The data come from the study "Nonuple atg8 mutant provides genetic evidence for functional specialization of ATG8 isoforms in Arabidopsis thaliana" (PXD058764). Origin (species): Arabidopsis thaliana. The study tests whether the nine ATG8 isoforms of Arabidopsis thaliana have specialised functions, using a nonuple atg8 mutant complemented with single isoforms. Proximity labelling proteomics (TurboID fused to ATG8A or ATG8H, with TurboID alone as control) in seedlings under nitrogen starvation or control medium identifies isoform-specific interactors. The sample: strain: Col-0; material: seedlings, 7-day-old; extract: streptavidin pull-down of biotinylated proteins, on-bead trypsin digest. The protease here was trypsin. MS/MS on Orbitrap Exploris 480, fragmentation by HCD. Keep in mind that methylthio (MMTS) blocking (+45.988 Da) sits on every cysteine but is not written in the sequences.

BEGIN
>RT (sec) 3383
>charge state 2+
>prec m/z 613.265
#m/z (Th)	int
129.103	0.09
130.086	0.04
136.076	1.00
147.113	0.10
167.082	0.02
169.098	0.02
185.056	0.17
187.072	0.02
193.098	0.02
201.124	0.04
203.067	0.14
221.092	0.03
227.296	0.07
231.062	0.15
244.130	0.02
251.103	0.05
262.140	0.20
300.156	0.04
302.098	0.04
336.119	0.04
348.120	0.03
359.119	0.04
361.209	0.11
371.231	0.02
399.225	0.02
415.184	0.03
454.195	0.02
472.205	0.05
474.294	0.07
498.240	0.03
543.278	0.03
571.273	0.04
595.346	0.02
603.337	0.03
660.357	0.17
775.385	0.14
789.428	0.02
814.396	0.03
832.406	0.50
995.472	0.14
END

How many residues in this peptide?
A total of 11 residues.

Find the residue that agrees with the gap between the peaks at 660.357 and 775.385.
The peaks are 115.028 apart, matching aspartate (D) with residue mass 115.027.

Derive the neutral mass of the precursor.
That works out to 1224.515 Da: (m/z − 1.00728) × 2.

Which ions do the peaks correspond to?
y1 +K: 147.113
y2 +D: 262.140
y3 +V: 361.209
y4 +L: 474.294
y5 +E: 603.337
y6 +G: 660.357
y7 +D: 775.385
y8 +G: 832.406
y9 +Y: 995.472
y9(2+): 498.240
b2 +DD: 231.062
y1-H2O: 129.103
y1-NH3: 130.086
y2-H2O: 244.130
y8-H2O: 814.396
a2: 203.067
GE internal: 187.072
YG-CO internal: 193.098
YG internal: 221.092
GEL internal: 300.156
DGE internal: 302.098
DYG internal: 336.119
GDGE internal: 359.119
GELV internal: 399.225
DGEL internal: 415.184
immonium Y: 136.076

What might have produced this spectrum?
DDYGDGELVDK, 0.99